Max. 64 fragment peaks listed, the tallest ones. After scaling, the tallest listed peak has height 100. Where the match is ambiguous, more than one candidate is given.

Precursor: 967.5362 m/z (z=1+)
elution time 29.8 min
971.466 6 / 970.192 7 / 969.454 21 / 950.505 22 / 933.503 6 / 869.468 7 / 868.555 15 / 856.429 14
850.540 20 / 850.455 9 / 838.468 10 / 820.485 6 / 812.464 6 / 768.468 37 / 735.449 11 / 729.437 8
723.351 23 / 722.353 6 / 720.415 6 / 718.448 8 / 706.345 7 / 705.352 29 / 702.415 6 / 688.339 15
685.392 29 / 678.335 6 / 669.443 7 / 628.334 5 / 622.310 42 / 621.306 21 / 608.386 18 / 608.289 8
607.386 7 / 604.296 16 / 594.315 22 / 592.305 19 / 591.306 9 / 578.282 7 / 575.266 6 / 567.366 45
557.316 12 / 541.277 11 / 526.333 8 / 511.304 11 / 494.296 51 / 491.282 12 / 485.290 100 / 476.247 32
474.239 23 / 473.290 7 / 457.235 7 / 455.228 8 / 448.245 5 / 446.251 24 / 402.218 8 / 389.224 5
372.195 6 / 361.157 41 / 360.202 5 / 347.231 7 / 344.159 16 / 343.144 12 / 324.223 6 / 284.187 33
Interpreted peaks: 347.231 [y3 +TKV], 494.296 [y4 +F], 607.386 [y5 +L], 735.449 [y6 +Q], 361.157 [b3 +MTQ], 474.239 [b4 +L], 621.306 [b5 +F], 722.353 [b6 +T], 850.455 [b7 +K], 604.296 [b5-NH3], 446.251 [a4], 950.505 [precursor-NH3], 389.224 [internal QLF]
Peptide: MTQLFTKV
Conf.: 0.99
Modifications: none; Monoisotopic mass: 966.5208 Da; Backbone bonds with an ion: 6 of 7; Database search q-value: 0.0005; From protein: Hypoxia-inducible factor 1-alpha (HIF1A, Q16665); Protein positions: 371-378; Taxon: Homo sapiens; Precursor neutral mass: 966.529 Da; Stretches of unproven order: M1-T2

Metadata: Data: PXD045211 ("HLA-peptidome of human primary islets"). The origin of the sample is Homo sapiens. Sample details: material: pancreatic islets; clinical group: non-diabetic donor; treatment: none (untreated); extract: HLA class I-bound peptides (W6/32 immunoprecipitation). Take into account that no protease digestion was applied to these peptides. Acquisition instrument: timsTOF SCP.